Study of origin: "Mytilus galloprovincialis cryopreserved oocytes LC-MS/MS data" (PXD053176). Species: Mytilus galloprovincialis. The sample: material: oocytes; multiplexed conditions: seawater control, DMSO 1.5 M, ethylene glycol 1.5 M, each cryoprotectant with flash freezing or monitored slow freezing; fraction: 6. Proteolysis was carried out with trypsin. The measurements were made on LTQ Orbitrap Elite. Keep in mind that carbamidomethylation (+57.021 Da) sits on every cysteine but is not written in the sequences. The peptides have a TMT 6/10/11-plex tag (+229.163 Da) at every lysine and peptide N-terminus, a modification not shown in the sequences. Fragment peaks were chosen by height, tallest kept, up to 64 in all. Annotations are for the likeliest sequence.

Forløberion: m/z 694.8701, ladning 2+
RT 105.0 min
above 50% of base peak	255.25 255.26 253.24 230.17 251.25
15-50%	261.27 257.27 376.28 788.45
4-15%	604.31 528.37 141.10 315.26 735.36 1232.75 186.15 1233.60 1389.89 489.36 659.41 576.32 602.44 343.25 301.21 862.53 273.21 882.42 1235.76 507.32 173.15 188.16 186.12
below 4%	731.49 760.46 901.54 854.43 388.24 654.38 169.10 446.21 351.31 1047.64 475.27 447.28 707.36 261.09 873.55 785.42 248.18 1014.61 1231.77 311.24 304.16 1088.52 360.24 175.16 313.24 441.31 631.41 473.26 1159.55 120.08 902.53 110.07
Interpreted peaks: 376.28 (y1+); 507.32 (y2+); 654.38 (y3+); 785.42 (y4+); 301.21 (b1+); 388.24 (b2+); 475.27 (b3+); 604.31 (b4+); 735.36 (b5+); 882.42 (b6+); 273.21 (a1+); 360.24 (a2+); 447.28 (a3+); 576.32 (a4+); 707.36 (a5+); 854.43 (a6+); 120.08 (Imm-F); 230.17 (tag ion)
Assignment: ASSEMFMK
Reliability: 90%
Formula: C55[13C]8H103N11[15N]2O17S2
Precursor error: +0.8 ppm
Share of listed intensity explained: 21%
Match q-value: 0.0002
Source protein: Heme-binding protein 2 (MGAL_10B078642, A0A8B6H3W8)
Residues: 123-130
Neutral mass: 1387.726 Da
Order not fixed by the main ion series: none